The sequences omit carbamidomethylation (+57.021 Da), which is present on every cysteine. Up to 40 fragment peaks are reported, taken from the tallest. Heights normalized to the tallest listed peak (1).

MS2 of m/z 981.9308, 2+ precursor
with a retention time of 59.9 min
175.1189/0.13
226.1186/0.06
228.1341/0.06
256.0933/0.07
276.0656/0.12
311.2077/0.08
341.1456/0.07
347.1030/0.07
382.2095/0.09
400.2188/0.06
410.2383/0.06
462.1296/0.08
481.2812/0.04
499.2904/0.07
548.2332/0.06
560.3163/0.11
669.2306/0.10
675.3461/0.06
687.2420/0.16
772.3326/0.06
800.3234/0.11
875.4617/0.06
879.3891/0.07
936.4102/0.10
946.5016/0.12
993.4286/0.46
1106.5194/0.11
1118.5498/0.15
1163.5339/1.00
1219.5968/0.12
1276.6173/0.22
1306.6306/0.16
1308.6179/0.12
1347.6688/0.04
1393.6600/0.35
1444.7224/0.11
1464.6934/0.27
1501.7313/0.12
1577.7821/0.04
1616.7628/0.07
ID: DCADGPAIGIGGPYAEEDR (99%)
Modifications: only the fixed ones
Elemental formula: C81H123N23O32S
Mass error: +2.3 ppm
Matched intensity: 61%
Cleavages seen: 13 of 18
Neutral mass: 1961.847 Da
Stretches of unproven order: D1-C2, P13-A15, E16-D18
Fragment annotation:
1163.5339 → y11
993.4286 → y9
1276.6173 → y12
687.2420 → b7
175.1189 → y1
1501.7313 → y15
276.0656 → b2
1444.7224 → y14
1106.5194 → y10
800.3234 → b8
936.4102 → y8
669.2306 → b7-H2O
462.1296 → b4
879.3891 → y7
347.1030 → b3
341.1456 → int(ADGP)
1616.7628 → y16
226.1186 → int(GPA)
772.3326 → a8
548.2332 → y4
1347.6688 → y13
Probable second peptide in the scan: VAGASLASSTGDASIDSALNR, charge 2, m/z 981.99; its peaks: b3 228.1341, b6 499.2904, y5 560.3163, y6 675.3461, y8 875.4617, y9 946.5016, y11 1118.5498, y12 1219.5968, y13 1306.6306, y14 1393.6600, y15 1464.6934, y16 1577.7821

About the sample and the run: Sample source (organism): Paracoccus denitrificans PD1222. The study asks how marine Proteobacteria assimilate glyoxylate derived from glycolate, and proposes the β-hydroxyaspartate cycle. The proteome of Paracoccus denitrificans grown on glycolate was compared with growth on succinate, with four replicate cultures per carbon source. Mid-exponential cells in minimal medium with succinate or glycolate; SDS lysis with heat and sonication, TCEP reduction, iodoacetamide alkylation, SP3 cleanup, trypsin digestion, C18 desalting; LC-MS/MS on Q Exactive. Sample conditions: strain: PD1222; material: cells; time: mid-exponential phase; extract: SDS lysate, tryptic peptides (SP3). The proteins underwent trypsin digestion. These spectra were measured on Q Exactive.